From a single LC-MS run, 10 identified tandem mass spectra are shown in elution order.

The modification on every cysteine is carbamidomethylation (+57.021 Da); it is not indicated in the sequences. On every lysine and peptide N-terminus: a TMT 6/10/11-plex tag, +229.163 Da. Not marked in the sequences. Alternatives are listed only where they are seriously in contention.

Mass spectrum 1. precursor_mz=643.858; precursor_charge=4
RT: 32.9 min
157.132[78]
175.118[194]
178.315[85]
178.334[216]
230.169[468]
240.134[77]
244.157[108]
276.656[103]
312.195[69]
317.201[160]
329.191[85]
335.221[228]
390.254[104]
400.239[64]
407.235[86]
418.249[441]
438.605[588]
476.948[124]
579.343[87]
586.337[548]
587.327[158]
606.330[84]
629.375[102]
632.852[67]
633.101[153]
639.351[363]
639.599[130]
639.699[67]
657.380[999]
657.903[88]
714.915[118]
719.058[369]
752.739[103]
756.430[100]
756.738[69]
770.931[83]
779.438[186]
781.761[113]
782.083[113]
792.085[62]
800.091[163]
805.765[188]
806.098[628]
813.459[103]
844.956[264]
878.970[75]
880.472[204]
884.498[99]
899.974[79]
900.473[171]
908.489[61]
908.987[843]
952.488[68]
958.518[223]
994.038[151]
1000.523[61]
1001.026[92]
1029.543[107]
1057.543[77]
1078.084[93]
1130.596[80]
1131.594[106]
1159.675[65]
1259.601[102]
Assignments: 175.118 is y1, 335.221 is y3^2+, 438.605 is y7^3+, 714.915 is y8^2+, 476.948 is y8^3+, 779.438 is y9^2+, 844.956 is y10^2+, 880.472 is y11^2+, 587.327 is y11^3+, 908.987 is y12^2+, 606.330 is y12^3+, 958.518 is y13^2+, 639.351 is y13^3+, 994.038 is y14^2+, 1029.543 is y15^2+, 1078.084 is y16^2+, 719.058 is y16^3+, 752.739 is y17^3+, 317.201 is b1, 418.249 is b2, 586.337 is b4, 657.380 is b5, 813.459 is b7, 884.498 is b8, 1259.601 is b11, 952.488 is b15^2+, 800.091 is b17^3+, 770.931 is y9-NH3^2+, 899.974 is y12-H2O^2+, 900.473 is y12-NH3^2+, 400.239 is b2-H2O, 878.970 is b14-H2O^2+, 390.254 is a2, 629.375 is a5, 639.599 is p-NH3^4+, 240.134 is internal-PAA, 230.169 is intact tag
Suggested sequence: STPAAVGAMEDKSAEHKR
Assignment confidence: 99%

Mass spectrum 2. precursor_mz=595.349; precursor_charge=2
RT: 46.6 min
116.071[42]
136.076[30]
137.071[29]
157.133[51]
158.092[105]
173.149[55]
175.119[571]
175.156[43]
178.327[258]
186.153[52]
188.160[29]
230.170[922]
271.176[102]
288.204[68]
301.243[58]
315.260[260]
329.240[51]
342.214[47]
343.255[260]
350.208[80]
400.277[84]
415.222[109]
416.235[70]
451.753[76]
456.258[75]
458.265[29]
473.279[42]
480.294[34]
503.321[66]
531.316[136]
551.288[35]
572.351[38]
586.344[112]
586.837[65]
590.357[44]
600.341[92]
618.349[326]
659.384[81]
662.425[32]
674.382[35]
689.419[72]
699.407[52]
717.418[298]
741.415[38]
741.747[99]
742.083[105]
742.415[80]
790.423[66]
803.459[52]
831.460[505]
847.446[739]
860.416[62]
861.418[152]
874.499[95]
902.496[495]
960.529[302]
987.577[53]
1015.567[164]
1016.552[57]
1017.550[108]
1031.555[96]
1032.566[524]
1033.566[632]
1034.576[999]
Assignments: 175.119 is y1, 288.204 is y2, 473.279 is y4, 572.351 is y5, 659.384 is y6, 790.423 is y7, 847.446 is y8, 343.255 is b1, 400.277 is b2, 531.316 is b3, 618.349 is b4, 717.418 is b5, 831.460 is b6, 902.496 is b7, 158.092 is y1-NH3, 271.176 is y2-NH3, 342.214 is y3-NH3, 456.258 is y4-NH3, 415.222 is y8-H2O^2+, 600.341 is b4-H2O, 699.407 is b5-H2O, 315.260 is a1, 503.321 is a3, 590.357 is a4, 689.419 is a5, 874.499 is a7, 586.344 is p-H2O^2+, 586.837 is p-NH3^2+, 230.170 is intact tag
Suggested sequence: IGMSVNAIR
Assignment confidence: 99%

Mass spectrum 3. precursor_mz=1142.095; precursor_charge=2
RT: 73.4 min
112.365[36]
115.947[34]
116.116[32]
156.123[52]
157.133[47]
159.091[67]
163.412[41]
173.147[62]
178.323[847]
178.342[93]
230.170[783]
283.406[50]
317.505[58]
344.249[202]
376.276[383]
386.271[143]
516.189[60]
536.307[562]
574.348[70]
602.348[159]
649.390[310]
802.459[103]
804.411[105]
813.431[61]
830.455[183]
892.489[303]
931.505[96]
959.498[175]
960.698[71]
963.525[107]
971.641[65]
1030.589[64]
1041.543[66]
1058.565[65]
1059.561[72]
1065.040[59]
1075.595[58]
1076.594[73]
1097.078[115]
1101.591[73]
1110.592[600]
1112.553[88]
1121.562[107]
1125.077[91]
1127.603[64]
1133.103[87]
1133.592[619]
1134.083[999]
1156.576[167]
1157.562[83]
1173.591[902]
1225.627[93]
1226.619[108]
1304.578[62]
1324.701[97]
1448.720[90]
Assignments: 376.276 is y1, 536.307 is y2, 649.390 is y3, 892.489 is y5, 963.525 is y6, 1110.592 is y7, 1225.627 is y8, 1324.701 is y9, 386.271 is b1, 602.348 is b3, 830.455 is b5, 959.498 is b6, 1058.565 is b7, 1173.591 is b8, 1448.720 is b11, 813.431 is b5-NH3, 1041.543 is b7-NH3, 1156.576 is b8-NH3, 574.348 is a3, 802.459 is a5, 931.505 is a6, 159.091 is immonium W, 230.170 is intact tag, 1059.561 is b7 isotope
Suggested sequence: RSEVEEVDFAGWLCK
Assignment confidence: 99%

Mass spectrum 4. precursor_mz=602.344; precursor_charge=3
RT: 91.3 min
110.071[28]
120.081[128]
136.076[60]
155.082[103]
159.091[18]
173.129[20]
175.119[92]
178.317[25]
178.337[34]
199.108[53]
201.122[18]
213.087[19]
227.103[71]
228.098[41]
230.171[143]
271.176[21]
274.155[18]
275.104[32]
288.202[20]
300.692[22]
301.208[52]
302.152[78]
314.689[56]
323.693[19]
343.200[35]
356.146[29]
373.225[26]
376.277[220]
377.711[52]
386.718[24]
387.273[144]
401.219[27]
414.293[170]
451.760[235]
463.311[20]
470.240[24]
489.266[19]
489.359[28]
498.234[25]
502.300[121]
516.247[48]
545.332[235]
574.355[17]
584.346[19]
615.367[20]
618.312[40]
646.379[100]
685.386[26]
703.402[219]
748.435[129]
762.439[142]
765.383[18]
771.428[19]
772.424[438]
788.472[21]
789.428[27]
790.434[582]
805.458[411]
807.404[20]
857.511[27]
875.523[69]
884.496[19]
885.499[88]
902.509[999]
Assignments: 175.119 is y1, 288.202 is y2, 387.273 is y3, 502.300 is y4, 748.435 is y6, 805.458 is y7, 902.509 is y8, 451.760 is y8^2+, 301.208 is b1, 414.293 is b2, 545.332 is b3, 646.379 is b4, 703.402 is b5, 790.434 is b6, 271.176 is y2-NH3, 584.346 is y5-NH3, 884.496 is y8-H2O, 685.386 is b5-H2O, 772.424 is b6-H2O, 762.439 is a6, 155.082 is internal-PG, 173.129 is internal-SL-CO, 201.122 is internal-SL, 302.152 is internal-PGF, 401.219 is internal-PGFV, 516.247 is internal-PGFVD, 120.081 is immonium F, 230.171 is intact tag
Suggested sequence: ALMTGSLPGFVDVIR
Assignment confidence: 99%

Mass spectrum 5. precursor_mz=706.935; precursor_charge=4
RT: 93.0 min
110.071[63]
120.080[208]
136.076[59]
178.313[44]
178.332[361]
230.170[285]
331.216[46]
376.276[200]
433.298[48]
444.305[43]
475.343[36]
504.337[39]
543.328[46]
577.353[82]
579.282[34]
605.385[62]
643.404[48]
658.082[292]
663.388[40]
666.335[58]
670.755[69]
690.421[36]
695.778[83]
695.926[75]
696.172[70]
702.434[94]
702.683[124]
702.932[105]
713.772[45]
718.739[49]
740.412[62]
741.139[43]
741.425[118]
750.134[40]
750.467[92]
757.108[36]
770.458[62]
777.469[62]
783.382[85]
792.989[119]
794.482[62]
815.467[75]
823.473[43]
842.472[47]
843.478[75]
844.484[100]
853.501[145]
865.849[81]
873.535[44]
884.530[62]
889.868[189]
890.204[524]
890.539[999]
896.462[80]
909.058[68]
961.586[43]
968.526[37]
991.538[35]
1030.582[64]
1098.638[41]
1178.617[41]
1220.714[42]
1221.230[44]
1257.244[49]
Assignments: 376.276 is y1, 577.353 is y3, 740.412 is y4, 853.501 is y5, 968.526 is y6, 663.388 is y7^2+, 770.458 is y9^2+, 670.755 is y11^3+, 713.772 is y12^3+, 794.482 is y14^3+, 331.216 is b1, 444.305 is b2, 815.467 is b5, 643.404 is b7^2+, 750.467 is b9^2+, 658.082 is b11^3+, 695.778 is b12^3+, 750.134 is b13^3+, 702.434 is p-H2O^4+, 702.683 is p-NH3^4+, 136.076 is immonium Y, 230.170 is intact tag, 702.932 is p-NH3^4+ isotope
Suggested sequence: TLIEELKTLKDLYSNK
Assignment confidence: 99%

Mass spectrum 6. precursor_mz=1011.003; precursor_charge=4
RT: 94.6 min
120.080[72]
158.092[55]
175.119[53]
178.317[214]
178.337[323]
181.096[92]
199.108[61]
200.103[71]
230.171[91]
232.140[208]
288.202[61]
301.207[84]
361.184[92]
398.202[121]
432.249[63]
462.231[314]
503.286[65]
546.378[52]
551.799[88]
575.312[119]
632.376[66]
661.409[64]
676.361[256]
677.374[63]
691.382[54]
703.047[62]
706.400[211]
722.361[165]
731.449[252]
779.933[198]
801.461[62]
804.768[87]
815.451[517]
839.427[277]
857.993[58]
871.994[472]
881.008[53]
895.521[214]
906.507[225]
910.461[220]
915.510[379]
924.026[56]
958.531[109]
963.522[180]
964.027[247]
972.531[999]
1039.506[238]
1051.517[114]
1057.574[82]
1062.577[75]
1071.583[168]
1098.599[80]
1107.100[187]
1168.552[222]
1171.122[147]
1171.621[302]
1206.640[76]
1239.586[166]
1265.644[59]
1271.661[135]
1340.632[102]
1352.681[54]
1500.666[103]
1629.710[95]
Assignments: 175.119 is y1, 232.140 is y2, 361.184 is y3, 181.096 is y3^2+, 462.231 is y4, 575.312 is y5, 676.361 is y6, 839.427 is y7, 910.461 is y8, 1039.506 is y9, 1168.552 is y10, 1239.586 is y11, 1340.632 is y12, 1500.666 is y13, 1629.710 is y14, 301.207 is b1, 432.249 is b2, 503.286 is b3, 551.799 is b8^2+, 706.400 is b11^2+, 779.933 is b12^2+, 815.451 is b13^2+, 871.994 is b14^2+, 915.510 is b15^2+, 972.531 is b16^2+, 1071.583 is b18^2+, 1107.100 is b19^2+, 1171.122 is b20^2+, 1206.640 is b21^2+, 158.092 is y1-NH3, 906.507 is b15-H2O^2+, 963.522 is b16-H2O^2+, 964.027 is b16-NH3^2+, 1062.577 is b18-H2O^2+, 199.108 is internal-PT, 200.103 is internal-AQ, 398.202 is internal-PTAQ, 120.080 is immonium F, 230.171 is intact tag, 1171.621 is b20^2+ isotope
Suggested sequence: AMASINERPVIFALSNPTAQAECTAEEAYTLTEGR
Assignment confidence: 99%

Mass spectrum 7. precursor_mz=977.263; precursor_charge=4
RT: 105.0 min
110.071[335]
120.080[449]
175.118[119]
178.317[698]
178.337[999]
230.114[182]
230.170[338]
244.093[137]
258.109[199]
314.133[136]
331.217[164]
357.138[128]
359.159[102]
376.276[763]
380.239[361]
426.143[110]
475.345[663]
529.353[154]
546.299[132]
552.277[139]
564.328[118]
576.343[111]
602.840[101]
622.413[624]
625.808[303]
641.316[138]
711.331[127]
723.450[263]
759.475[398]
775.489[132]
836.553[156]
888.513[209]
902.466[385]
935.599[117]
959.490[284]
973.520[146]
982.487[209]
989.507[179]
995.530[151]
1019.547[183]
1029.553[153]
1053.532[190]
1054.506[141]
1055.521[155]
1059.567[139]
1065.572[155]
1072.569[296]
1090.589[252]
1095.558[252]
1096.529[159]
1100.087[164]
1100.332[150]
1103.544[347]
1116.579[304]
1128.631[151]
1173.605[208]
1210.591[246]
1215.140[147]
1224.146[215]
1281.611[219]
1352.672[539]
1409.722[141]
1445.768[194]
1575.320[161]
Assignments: 376.276 is y1, 475.345 is y2, 622.413 is y3, 759.475 is y4, 380.239 is y4^2+, 888.513 is y5, 1019.547 is y6, 1090.589 is y7, 331.217 is b1, 902.466 is b6, 959.490 is b7, 1072.569 is b8, 1116.579 is b17^2+, 1095.558 is b26^3+, 1224.146 is y18-H2O^2+, 1352.672 is y20-NH3^2+, 230.114 is internal-TQ, 244.093 is internal-DQ, 258.109 is internal-QE, 110.071 is immonium H, 120.080 is immonium F, 230.170 is intact tag
Suggested sequence: TVEDLDGLIQQIYRDQDLTQEIAMEHFVK
Assignment confidence: 90%

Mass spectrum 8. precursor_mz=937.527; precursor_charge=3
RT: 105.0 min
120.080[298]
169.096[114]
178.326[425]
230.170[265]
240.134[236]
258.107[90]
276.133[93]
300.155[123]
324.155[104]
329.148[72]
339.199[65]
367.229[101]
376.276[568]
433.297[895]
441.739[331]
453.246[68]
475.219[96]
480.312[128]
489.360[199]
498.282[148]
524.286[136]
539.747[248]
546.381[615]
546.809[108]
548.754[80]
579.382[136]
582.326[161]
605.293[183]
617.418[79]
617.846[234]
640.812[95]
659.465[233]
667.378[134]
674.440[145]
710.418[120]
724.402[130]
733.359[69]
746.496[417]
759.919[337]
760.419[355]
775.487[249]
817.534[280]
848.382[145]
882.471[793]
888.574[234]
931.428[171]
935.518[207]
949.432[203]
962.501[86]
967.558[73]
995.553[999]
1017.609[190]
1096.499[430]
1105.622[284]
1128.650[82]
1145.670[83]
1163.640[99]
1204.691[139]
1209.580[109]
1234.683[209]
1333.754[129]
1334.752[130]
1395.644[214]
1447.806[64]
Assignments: 376.276 is y1, 433.297 is y2, 546.381 is y3, 659.465 is y4, 746.496 is y5, 817.534 is y6, 888.574 is y7, 1017.609 is y8, 1145.670 is y9, 367.229 is b1, 480.312 is b2, 579.382 is b3, 710.418 is b4, 882.471 is b6, 441.739 is b6^2+, 995.553 is b7, 498.282 is b7^2+, 546.809 is b8^2+, 1163.640 is b9, 582.326 is b9^2+, 1234.683 is b10, 617.846 is b10^2+, 1333.754 is b11, 667.378 is b11^2+, 724.402 is b12^2+, 759.919 is b13^2+, 1128.650 is y9-NH3, 967.558 is a7, 169.096 is internal-PA, 240.134 is internal-PAA, 258.107 is internal-QE, 276.133 is internal-FQ, 329.148 is internal-QEA, 453.246 is internal-PAAVN, 524.286 is internal-PAAVNA, 120.080 is immonium F, 230.170 is intact tag, 760.419 is b13^2+ isotope, 1334.752 is b11 isotope
Suggested sequence: HLVMGDIPAAVNAFQEAASLLGK
Assignment confidence: 99%

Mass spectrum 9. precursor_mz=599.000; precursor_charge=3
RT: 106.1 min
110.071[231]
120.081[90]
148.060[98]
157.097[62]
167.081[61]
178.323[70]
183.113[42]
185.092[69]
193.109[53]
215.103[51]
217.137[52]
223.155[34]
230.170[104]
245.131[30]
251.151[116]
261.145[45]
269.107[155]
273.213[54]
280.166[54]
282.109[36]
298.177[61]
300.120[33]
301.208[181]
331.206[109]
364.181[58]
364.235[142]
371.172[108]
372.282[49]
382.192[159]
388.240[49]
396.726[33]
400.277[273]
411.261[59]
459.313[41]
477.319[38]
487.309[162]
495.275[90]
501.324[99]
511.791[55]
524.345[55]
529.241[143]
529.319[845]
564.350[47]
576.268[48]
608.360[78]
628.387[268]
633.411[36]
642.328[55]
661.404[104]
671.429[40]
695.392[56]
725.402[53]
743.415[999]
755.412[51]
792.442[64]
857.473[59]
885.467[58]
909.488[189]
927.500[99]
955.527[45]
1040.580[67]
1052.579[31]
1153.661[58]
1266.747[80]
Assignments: 148.060 is y1, 261.145 is y2, 529.241 is y4, 642.328 is y5, 755.412 is y6, 955.527 is y8, 1052.579 is y9, 301.208 is b1, 400.277 is b2, 529.319 is b3, 628.387 is b4, 743.415 is b5, 927.500 is b7, 1040.580 is b8, 1153.661 is b9, 1266.747 is b10, 725.402 is b5-H2O, 909.488 is b7-H2O, 273.213 is a1, 372.282 is a2, 501.324 is a3, 157.097 is internal-PS-CO, 167.081 is internal-PS-H2O, 185.092 is internal-PS, 215.103 is internal-VD, 217.137 is internal-ML-CO, 223.155 is internal-LH-CO, 245.131 is internal-ML, 251.151 is internal-LH, 269.107 is internal-HM, 280.166 is internal-PSL-H2O, 282.109 is internal-DPS-H2O, 298.177 is internal-PSL, 300.120 is internal-DPS, 364.235 is internal-LLH, 382.192 is internal-LHM, 411.261 is internal-PSLL, 477.319 is internal-LLLH, 495.275 is internal-LLHM, 524.345 is internal-PSLLL, 661.404 is internal-PSLLLH, 110.071 is immonium H, 230.170 is intact tag
Suggested sequence: AVEVDPSLLLHMLE
Assignment confidence: 99%

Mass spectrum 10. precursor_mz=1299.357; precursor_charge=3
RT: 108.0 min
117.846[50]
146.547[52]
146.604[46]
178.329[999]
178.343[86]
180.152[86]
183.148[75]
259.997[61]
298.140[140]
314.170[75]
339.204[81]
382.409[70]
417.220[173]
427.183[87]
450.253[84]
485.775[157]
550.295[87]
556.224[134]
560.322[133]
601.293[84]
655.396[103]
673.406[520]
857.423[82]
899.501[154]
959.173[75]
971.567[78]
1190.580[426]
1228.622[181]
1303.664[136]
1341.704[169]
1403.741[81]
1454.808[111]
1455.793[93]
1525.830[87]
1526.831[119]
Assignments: 417.220 is y3, 1190.580 is y10, 1303.664 is y11, 560.322 is b4, 673.406 is b5, 899.501 is b7, 1228.622 is b10, 1341.704 is b11, 1525.830 is b13, 655.396 is b5-H2O, 298.140 is internal-PEA, 339.204 is internal-PIQ, 427.183 is internal-PEAE, 556.224 is internal-PEAEE, 601.293 is internal-PIQFD, 1526.831 is b13 isotope
Suggested sequence: ATASLPEAEELIAPGTPIQFDIVLPATEFLDQNR
Assignment confidence: 90%

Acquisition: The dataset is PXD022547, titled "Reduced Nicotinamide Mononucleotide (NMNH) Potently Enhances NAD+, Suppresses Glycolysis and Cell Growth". The sample analysed here came from Homo sapiens. Cleavage enzyme: trypsin. Acquired on Orbitrap Fusion Lumos with HCD.